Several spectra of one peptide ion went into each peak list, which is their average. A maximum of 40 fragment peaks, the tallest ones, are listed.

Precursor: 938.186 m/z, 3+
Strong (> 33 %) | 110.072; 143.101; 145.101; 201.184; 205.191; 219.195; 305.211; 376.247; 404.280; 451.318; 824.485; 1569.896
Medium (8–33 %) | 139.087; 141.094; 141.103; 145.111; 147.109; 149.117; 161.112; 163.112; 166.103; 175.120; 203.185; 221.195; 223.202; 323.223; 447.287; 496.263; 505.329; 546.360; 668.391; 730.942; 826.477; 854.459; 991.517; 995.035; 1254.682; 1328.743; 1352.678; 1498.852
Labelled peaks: 451.318 (y1+), 824.485 (y4+), 730.942 (y7++), 404.280 (b1+), 505.329 (b2+), 668.391 (b3+), 854.459 (b5+), 991.517 (b6+), 496.263 (b6++), 1352.678 (b9+), 995.035 (b12++), 110.072 (imm H), 305.211 (intact tag)
Best match: [+304.2054]-VTYGEHVFDFGK[+304.2054]PFEK[+304.2054]
Confidence: 99%
Modifications: an iTRAQ 8-plex tag on the N-terminus, an iTRAQ 8-plex tag on K12 and an iTRAQ 8-plex tag on K16 | Monoisotopic mass: 2811.5364 Da | Intensity explained: 35% | Residues the ladder does not order: G4-E5, V7-D9, F10-K12, P13-E15

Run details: The sample comes from Escherichia coli. The data were collected using HCD fragmentation.